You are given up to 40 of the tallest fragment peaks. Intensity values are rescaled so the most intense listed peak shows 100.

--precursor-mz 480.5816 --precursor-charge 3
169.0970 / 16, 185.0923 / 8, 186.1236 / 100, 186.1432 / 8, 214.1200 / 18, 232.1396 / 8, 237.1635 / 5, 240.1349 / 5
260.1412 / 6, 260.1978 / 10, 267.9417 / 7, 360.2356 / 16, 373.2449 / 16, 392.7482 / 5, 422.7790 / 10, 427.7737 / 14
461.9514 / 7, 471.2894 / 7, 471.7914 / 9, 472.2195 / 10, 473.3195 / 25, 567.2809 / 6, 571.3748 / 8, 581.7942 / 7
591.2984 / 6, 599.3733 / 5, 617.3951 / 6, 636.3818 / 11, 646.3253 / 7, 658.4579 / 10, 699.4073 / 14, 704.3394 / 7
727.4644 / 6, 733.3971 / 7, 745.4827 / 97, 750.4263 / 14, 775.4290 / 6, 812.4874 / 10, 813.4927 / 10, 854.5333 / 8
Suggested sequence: MKETAENYLGRK
Confidence: 0.90
Also possible: none
PTMs: none
Error: -0.6 ppm
Matched intensity: 18%
Backbone bonds with an ion: 5 of 11
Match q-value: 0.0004
Observed mass: 1438.723 Da
Annotation: y3 (360.2356), y4 (473.3195), y4^2 (237.1635), y5 (636.3818), y6 (750.4263), b2 (260.1412), y6-NH3 (733.3971), y10-H2O^2 (581.7942), b4-H2O (472.2195)

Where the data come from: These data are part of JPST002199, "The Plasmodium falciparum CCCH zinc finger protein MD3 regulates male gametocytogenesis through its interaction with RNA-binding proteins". Sample conditions: organism: Plasmodium falciparum. Protease: trypsin. Ions fragmented via HCD.